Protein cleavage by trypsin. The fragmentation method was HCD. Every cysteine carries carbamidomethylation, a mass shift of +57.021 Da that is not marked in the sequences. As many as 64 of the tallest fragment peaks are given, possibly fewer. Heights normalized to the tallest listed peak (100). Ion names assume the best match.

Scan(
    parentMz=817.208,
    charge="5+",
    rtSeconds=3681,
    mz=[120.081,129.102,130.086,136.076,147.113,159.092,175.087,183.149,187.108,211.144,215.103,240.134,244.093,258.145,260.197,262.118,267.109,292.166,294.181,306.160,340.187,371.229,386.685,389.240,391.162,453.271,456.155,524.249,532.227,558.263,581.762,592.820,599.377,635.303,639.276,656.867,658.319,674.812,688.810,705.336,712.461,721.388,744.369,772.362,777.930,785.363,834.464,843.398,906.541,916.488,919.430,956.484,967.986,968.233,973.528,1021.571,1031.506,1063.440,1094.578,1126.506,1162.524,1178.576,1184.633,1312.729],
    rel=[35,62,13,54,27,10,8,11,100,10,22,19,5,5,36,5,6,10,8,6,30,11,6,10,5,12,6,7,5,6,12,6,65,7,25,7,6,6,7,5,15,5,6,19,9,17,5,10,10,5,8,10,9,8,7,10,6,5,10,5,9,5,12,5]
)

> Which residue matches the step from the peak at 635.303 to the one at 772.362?
Measured gap 137.059 versus residue mass 137.059: a match to histidine (H).

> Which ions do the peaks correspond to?
147.113 (y1 +K), 260.197 (y2 +I), 389.240 (y3 +E), 599.377 (y5 +PI), 712.461 (y6 +L), 906.541 (y8 +GH), 1021.571 (y9 +D), 1184.633 (y10 +Y), 592.820 (y10^2), 1312.729 (y11 +K), 656.867 (y11^2), 721.388 (y12^2 +E), 777.930 (y13^2 +L), 834.464 (y14^2 +I), 1094.578 (y18^2), 215.103 (b2 +DV), 635.303 (b5 +YKE), 772.362 (b6 +H), 386.685 (b6^2), 919.430 (b7 +F), 524.249 (b8^2 +Q), 1162.524 (b9 +D), 581.762 (b9^2), 639.276 (b10^2 +D), 688.810 (b11^2 +V), 1126.506 (b18^2), 129.102 (y1-H2O), 130.086 (y1-NH3), 371.229 (y3-H2O), 187.108 (a2), 744.369 (a6), 183.149 (int LP-CO), 211.144 (int LP), 240.134 (int KE-H2O), 244.093 (int QD), 258.145 (int KE), 262.118 (int FN), 267.109 (int EH), 292.166 (int YK), 340.187 (int PIE), 391.162 (int FQD), 453.271 (int LPIE), 120.081 (F immonium), 136.076 (Y immonium), 159.092 (W immonium)

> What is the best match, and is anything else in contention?
DVYKEHFQDDVFNEKGWNYILEKYDGHLPIEIK (very high, 99%)

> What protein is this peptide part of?
Nicotinamide phosphoribosyltransferase (NAMPT, P43490), residues 85 to 117.

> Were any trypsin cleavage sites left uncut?
Cleavage did not occur after K4, K15 and K23; the total is 3.

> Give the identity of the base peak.
At m/z 187.108: a2, corresponding to the first 2 residues (DV), charge 1+, minus CO.

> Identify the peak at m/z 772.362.
Peak at m/z 772.362, assigned b6: the first 6 residues (DVYKEH), charge 1+.